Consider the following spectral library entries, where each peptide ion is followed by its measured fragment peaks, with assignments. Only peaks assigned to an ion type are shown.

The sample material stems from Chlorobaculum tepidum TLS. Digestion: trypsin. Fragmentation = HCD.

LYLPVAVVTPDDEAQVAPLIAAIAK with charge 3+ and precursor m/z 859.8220
1) [200.139, 10] "y2-H2O"
2) [201.123, 7] "y2-NH3"
3) [218.150, 14] "y2"
4) [249.160, 64] "a2"
5) [256.166, 11] "IAA internal"
6) [268.165, 63] "PVA internal"
7) [270.181, 7] "VAV internal"
8) [277.154, 75] "b2"
9) [282.181, 10] "APL internal"
10) [299.171, 5] "AQV internal"
11) [310.212, 7] "LPV internal"
12) [316.114, 7] "DEA internal"
13) [324.228, 26] "PLI internal"
14) [327.203, 11] "AAIA internal"
15) [328.114, 40] "PDD internal"
16) [331.234, 13] "y3"
17) [360.105, 5] "DDE internal"
18) [367.234, 58] "PVAV internal"
19) [371.229, 6] "AVVT internal"
20) [381.250, 21] "LPVA internal"
21) [390.238, 8] "b3"
22) [395.266, 32] "APLI internal"
23) [398.768, 12] "y8(2+)"
24) [402.270, 21] "y4"
25) [429.161, 23] "TPDD internal"
26) [457.156, 38] "PDDE internal"
27) [466.302, 83] "PVAVV internal"
28) [473.274, 8] "YLPV internal"
29) [473.308, 26] "y5"
30) [528.193, 19] "PDDEA internal"
31) [567.350, 26] "PVAVVT internal"
32) [579.386, 34] "PLIAAI internal"
33) [586.392, 22] "y6"
34) [656.251, 35] "PDDEAQ internal"
35) [657.397, 14] "b6"
36) [699.476, 7] "y7"
37) [756.463, 12] "b7"
38) [796.528, 98] "y8"
39) [855.531, 9] "b8"
40) [867.565, 100] "y9"
41) [966.633, 44] "y10"
42) [1077.667, 8] "y11-NH3"
43) [1094.691, 13] "y11"
44) [1165.730, 7] "y12"
45) [1166.733, 10] "y12 13C"
Probability correct: 99%